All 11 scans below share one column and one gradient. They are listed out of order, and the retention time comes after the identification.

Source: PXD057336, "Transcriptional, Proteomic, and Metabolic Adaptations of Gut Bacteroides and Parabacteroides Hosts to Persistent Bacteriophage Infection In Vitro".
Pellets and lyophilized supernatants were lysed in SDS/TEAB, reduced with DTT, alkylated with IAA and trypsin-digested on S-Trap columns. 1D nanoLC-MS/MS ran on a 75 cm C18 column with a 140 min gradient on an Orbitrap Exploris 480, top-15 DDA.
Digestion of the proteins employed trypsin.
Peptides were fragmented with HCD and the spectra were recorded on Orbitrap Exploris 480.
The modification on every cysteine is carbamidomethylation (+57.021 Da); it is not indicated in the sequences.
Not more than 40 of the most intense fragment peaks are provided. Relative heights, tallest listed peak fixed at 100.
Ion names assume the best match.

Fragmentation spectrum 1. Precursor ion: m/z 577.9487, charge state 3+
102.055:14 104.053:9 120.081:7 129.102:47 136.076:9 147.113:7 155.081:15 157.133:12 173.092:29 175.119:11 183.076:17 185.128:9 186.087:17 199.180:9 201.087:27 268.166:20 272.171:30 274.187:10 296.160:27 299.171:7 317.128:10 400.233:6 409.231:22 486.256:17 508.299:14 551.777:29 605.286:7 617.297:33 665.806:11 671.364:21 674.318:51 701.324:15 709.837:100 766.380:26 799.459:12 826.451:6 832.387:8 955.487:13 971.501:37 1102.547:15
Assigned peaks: 175.119 y1 +R | 272.171 y2 +P | 409.231 y3 +H | 508.299 y4 +V | 671.364 y5 +Y | 799.459 y6 +K | 400.233 y6^2+ | 971.501 y8 +GD | 486.256 y8^2+ | 1102.547 y9 +M | 551.777 y9^2+ | 617.297 y10^2+ +M | 674.318 y11^2+ +N | 709.837 y12^2+ +A | 766.380 y13^2+ +I | 201.087 b2 +EA | 665.806 y11-NH3^2+ | 701.324 y12-NH3^2+ | 183.076 b2-H2O | 296.160 b3-H2O | 102.055 a1 | 173.092 a2 | 157.133 internal-AI-CO | 185.128 internal-AI | 186.087 internal-AN | 299.171 internal-IAN | 317.128 internal-ANM | 104.053 Imm-M | 136.076 Imm-Y
What it could be:
- EAIANMMGDKYVHPR	confident
Recorded at 51.8 min

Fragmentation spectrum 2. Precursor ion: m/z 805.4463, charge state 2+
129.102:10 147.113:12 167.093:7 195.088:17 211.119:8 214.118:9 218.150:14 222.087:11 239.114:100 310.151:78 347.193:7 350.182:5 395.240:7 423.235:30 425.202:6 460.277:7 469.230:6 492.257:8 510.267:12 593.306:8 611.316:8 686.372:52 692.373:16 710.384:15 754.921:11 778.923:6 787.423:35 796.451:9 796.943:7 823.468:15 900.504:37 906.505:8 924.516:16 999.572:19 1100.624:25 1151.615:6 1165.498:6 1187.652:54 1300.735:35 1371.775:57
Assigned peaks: 147.113 y1 +K | 218.150 y2 +A | 347.193 y3 +E | 460.277 y4 +I | 686.372 y6 +PE | 787.423 y7 +T | 900.504 y8 +L | 999.572 y9 +V | 1100.624 y10 +T | 1187.652 y11 +S | 1300.735 y12 +L | 1371.775 y13 +A | 754.921 y14^2+ +H | 239.114 b2 +TH | 310.151 b3 +A | 423.235 b4 +L | 510.267 b5 +S | 611.316 b6 +T | 710.384 b7 +V | 823.468 b8 +L | 924.516 b9 +T | 129.102 y1-H2O | 492.257 b5-H2O | 593.306 b6-H2O | 692.373 b7-H2O | 906.505 b9-H2O | 211.119 a2 | 395.240 a4 | 469.230 internal-PEIE
What it could be:
- THALSTVLTPEIEAK	confident
Recorded at 61.6 min

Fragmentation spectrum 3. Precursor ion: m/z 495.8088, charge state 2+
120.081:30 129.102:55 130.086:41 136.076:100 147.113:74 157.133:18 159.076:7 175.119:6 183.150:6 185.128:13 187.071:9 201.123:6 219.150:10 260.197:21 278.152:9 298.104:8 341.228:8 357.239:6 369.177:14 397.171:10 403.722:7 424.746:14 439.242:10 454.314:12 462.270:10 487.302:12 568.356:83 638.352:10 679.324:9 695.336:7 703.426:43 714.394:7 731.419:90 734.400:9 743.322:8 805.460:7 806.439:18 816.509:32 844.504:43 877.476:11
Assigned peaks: 147.113 y1 +K | 260.197 y2 +L | 341.228 b3 +RAL | 454.314 b4 +L | 568.356 b5 +N | 731.419 b6 +Y | 844.504 b7 +L | 129.102 y1-H2O | 130.086 y1-NH3 | 219.150 b4-NH3^2+ | 714.394 b6-NH3 | 703.426 a6 | 816.509 a7 | 157.133 internal-AL-CO | 185.128 internal-AL | 136.076 Imm-Y
What it could be:
- RALLNYLK	confident
Recorded at 52.4 min

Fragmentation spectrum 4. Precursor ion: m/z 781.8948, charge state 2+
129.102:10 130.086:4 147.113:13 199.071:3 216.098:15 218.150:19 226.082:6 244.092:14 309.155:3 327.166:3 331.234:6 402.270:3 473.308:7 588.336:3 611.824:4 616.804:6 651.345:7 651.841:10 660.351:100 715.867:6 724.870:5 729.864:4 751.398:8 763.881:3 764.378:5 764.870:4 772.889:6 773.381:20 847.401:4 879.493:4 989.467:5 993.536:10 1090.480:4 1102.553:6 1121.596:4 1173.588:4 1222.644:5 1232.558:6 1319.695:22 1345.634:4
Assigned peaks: 147.113 y1 +K | 218.150 y2 +A | 331.234 y3 +L | 402.270 y4 +A | 473.308 y5 +A | 588.336 y6 +D | 751.398 y7 +Y | 879.493 y8 +K | 993.536 y9 +N | 1121.596 y10 +Q | 1222.644 y11 +T | 611.824 y11^2+ | 1319.695 y12 +P | 660.351 y12^2+ | 724.870 y13^2+ +E | 244.092 b2 +NE | 1090.480 b9 | 1232.558 b11 +AA | 1345.634 b12 +L | 129.102 y1-H2O | 130.086 y1-NH3 | 651.345 y12-H2O^2+ | 651.841 y12-NH3^2+ | 715.867 y13-H2O^2+ | 226.082 b2-H2O | 216.098 a2 | 772.889 precursor-H2O^2+ | 773.381 precursor-NH3^2+ | 309.155 internal-PTQ-H2O | 327.166 internal-PTQ
What it could be:
- NEPTQNKYDAALAK	confident
Recorded at 39.2 min

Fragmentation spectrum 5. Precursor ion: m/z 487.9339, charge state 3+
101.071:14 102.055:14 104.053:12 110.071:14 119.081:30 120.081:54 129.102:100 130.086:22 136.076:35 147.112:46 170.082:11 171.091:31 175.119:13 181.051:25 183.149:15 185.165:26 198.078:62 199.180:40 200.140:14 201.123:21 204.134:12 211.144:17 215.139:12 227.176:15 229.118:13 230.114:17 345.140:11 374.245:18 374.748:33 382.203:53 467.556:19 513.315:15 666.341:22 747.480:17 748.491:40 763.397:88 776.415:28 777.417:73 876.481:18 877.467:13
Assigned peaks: 147.112 y1 +K | 666.341 y6 | 763.397 y7 +P | 382.203 y7^2+ | 876.481 y8 +L | 230.114 b2 +TQ | 345.140 b3 +D | 129.102 y1-H2O | 130.086 y1-NH3 | 101.071 Imm-Q | 120.081 Imm-F
What it could be:
- TQDIKLPSFDGLK	fairly confident
Recorded at 98.0 min

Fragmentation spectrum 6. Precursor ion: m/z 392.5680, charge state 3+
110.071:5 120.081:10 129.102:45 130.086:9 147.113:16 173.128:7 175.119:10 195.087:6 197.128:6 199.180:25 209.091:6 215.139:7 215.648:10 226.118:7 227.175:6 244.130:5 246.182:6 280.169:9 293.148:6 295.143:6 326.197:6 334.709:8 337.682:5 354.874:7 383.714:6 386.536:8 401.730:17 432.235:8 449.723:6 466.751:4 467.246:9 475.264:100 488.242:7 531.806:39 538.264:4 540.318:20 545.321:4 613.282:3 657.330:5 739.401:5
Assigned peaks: 175.119 y1 +R | 215.648 y3^2+ +VR | 280.169 y4^2+ +E | 337.682 y5^2+ +D | 401.730 y6^2+ +K | 475.264 y7^2+ +F | 531.806 y8^2+ +L | 354.874 y8^3+ | 227.175 b2 +LL | 657.330 y5-NH3 | 466.751 y7-NH3^2+ | 199.180 a2 | 244.130 internal-KD | 120.081 Imm-F
What it could be:
- LLFKDEVRR	confident
Recorded at 43.7 min

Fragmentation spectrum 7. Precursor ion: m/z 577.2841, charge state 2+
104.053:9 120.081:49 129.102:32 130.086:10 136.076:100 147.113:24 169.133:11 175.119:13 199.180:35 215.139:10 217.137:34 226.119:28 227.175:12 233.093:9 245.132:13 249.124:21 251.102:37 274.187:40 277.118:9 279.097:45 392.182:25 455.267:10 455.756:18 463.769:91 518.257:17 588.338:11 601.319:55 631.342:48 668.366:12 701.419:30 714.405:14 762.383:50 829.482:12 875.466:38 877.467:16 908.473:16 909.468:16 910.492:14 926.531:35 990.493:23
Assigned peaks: 175.119 y1 +R | 274.187 y2 +V | 518.257 y4 +ED | 631.342 y5 +I | 762.383 y6 +M | 875.466 y7 +L | 990.493 y8 +D | 279.097 b2 +YD | 392.182 b3 +L | 251.102 a2 | 217.137 internal-LM-CO | 245.132 internal-LM | 104.053 Imm-M | 136.076 Imm-Y
What it could be:
- YDLMIEDVR	confident
Recorded at 74.4 min

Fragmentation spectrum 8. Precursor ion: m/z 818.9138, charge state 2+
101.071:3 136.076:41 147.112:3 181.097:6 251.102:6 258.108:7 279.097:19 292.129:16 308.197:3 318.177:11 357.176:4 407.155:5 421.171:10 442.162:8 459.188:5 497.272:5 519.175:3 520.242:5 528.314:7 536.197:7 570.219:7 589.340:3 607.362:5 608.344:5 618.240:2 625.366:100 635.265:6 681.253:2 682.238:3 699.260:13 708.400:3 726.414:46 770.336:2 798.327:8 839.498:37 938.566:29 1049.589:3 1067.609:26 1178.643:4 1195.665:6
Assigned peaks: 147.112 y1 +K | 318.177 y3 +GN | 528.314 y5 +PI | 625.366 y6 +P | 726.414 y7 +T | 839.498 y8 +I | 938.566 y9 +V | 1067.609 y10 +E | 1195.665 y11 +Q | 279.097 b2 +YD | 442.162 b3 +Y | 570.219 b4 +Q | 699.260 b5 +E | 798.327 b6 +V | 608.344 y6-NH3 | 708.400 y7-H2O | 1049.589 y10-H2O | 1178.643 y11-NH3 | 681.253 b5-H2O | 682.238 b5-NH3 | 251.102 a2 | 770.336 a6 | 258.108 internal-QE | 292.129 internal-YQ | 308.197 internal-PPI | 357.176 internal-QEV | 407.155 internal-DYQ | 421.171 internal-YQE | 520.242 internal-YQEV | 536.197 internal-DYQE | 101.071 Imm-Q | 136.076 Imm-Y
What it could be:
- YDYQEVITPPIGNK	confident
Recorded at 76.4 min

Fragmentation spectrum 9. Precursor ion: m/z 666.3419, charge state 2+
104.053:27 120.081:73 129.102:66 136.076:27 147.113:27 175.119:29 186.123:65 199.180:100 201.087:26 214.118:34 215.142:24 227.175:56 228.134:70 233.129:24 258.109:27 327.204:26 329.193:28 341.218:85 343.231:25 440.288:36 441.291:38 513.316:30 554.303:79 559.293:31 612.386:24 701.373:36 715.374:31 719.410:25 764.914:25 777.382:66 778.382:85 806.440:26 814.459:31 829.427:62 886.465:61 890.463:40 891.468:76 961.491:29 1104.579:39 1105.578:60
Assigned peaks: 175.119 y1 +R | 329.193 y3 +PG | 554.303 y5 +PQ | 701.373 y6 +F | 814.459 y7 +L | 961.491 y8 +M(+15.99) | 201.087 b2 +AE | 258.109 b3 +G | 778.382 b7 | 104.053 Imm-M | 120.081 Imm-F
What it could be:
- AEGIM(+15.99)LFPQPGR	confident
Recorded at 75.3 min

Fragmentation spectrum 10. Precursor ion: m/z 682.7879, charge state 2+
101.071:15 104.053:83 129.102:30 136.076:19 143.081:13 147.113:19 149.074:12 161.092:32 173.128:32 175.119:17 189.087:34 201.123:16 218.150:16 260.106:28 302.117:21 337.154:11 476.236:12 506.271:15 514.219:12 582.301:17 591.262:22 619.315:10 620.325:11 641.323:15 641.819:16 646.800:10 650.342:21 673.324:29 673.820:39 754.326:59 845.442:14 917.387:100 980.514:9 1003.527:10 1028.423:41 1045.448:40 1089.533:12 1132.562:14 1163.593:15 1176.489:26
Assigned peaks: 147.113 y1 +K | 218.150 y2 +A | 476.236 y4 +EE | 591.262 y5 +D | 754.326 y6 +Y | 917.387 y7 +Y | 1045.448 y8 +Q | 1176.489 y9 +M | 189.087 b2 +TS | 129.102 y1-H2O | 201.123 y2-NH3 | 1028.423 y8-NH3 | 514.219 y8-H2O^2+ | 302.117 b3-H2O | 161.092 a2 | 260.106 internal-MQ | 101.071 Imm-Q | 104.053 Imm-M | 136.076 Imm-Y
What it could be:
- TSMQYYDEEAK	confident
Recorded at 44.6 min

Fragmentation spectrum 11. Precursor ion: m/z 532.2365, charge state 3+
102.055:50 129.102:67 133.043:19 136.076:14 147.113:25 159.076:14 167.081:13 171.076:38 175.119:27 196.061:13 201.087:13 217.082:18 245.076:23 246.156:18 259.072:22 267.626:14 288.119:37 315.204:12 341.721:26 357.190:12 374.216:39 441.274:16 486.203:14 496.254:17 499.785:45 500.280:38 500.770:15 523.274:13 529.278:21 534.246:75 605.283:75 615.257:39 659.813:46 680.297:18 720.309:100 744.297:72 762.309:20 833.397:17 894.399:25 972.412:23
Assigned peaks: 175.119 y1 +R | 246.156 y2 +A | 374.216 y3 +Q | 534.246 y4 +C | 267.626 y4^2+ | 605.283 y5 +A | 720.309 y6 +D | 833.397 y7 +L | 659.813 y11^2+ | 762.309 b6 | 357.190 y3-NH3 | 259.072 b2-H2O | 615.257 b5-H2O | 744.297 b6-H2O | 972.412 b8-H2O | 102.055 a1 | 133.043 Imm-C(cam)
What it could be:
- EM(+15.99)AREELDACQAR	confident
Recorded at 36.3 min